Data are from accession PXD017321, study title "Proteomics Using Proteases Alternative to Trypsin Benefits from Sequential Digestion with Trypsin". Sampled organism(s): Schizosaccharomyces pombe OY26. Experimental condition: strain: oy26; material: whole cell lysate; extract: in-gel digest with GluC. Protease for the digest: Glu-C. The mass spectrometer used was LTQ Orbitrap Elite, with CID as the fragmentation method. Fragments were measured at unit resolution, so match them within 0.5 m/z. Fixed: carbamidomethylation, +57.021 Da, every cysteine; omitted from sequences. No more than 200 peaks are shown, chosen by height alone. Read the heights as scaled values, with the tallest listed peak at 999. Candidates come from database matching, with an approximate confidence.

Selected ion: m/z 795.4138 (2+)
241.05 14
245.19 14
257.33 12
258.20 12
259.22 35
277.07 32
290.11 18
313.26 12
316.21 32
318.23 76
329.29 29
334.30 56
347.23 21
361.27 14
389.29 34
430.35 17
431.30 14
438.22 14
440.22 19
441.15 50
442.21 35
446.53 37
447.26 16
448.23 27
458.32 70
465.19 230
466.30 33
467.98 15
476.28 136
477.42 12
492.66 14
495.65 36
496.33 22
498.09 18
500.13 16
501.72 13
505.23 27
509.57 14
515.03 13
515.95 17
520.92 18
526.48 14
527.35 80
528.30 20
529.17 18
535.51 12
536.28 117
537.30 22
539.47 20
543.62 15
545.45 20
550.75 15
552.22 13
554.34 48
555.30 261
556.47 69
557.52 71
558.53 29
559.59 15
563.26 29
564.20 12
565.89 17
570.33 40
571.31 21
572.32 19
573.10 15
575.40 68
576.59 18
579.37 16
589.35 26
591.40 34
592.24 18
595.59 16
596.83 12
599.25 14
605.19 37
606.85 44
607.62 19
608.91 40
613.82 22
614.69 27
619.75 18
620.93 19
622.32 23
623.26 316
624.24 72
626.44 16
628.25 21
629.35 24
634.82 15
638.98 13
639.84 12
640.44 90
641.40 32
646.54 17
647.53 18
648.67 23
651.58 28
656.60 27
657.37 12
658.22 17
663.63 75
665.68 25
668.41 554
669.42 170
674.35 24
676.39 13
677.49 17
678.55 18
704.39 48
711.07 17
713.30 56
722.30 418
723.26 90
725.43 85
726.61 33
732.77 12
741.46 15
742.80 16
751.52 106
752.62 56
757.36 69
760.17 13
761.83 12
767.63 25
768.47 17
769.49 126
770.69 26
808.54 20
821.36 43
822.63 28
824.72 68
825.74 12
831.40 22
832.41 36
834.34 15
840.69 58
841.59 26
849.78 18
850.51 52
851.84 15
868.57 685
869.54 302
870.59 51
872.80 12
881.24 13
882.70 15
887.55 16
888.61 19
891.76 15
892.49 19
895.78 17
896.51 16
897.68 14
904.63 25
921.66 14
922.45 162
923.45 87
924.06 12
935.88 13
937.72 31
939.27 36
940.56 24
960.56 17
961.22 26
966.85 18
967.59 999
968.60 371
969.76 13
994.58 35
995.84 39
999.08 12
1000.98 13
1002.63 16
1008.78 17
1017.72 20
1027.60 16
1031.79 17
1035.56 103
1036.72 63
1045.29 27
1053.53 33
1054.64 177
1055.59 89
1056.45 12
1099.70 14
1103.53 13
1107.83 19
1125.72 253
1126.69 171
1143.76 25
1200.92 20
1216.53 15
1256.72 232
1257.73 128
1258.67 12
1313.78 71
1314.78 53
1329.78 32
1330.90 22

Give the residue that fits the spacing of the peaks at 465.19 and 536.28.
The interval measures 71.09 and matches alanine (A), residue mass 71.04.

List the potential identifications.
GRDLIITVVSAMGEE, probability 0.99

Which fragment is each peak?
{"277.07": "y2+", "316.21": "y3-H2O+", "329.29": "b3+", "334.30": "y3+", "465.19": "y4+", "466.30": "y4+ isotope", "527.35": "a5+", "536.28": "y5+", "555.30": "b5+", "556.47": "b5+ isotope", "623.26": "y6+", "624.24": "y6+ isotope", "640.44": "a6+", "668.41": "b6+", "669.42": "b6+ isotope", "704.39": "y7-H2O+", "722.30": "y7+", "723.26": "y7+ isotope", "751.52": "b7-H2O+", "752.62": "b7-H2O+ isotope", "769.49": "b7+", "821.36": "y8+", "850.51": "b8-H2O+", "868.57": "b8+", "869.54": "b8+ isotope", "922.45": "y9+", "923.45": "y9+ isotope", "967.59": "b9+", "968.60": "b9+ isotope", "1035.56": "y10+", "1054.64": "b10+", "1055.59": "b10+ isotope", "1125.72": "b11+", "1126.69": "b11+ isotope", "1256.72": "b12+", "1257.73": "b12+ isotope", "1313.78": "b13+", "1314.78": "b13+ isotope"}

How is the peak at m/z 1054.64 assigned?
You are looking at b10+ at m/z 1054.64, which corresponds to the first 10 residues (GRDLIITVVS), charge 1+.

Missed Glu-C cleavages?
The number of missed sites is 1: after E14.

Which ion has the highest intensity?
m/z: 967.59 | Ion: b9+ | Description: the first 9 residues (GRDLIITVV), charge 1+

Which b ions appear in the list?
b3, b5, b6, b7, b8, b9, b10, b11, b12 and b13.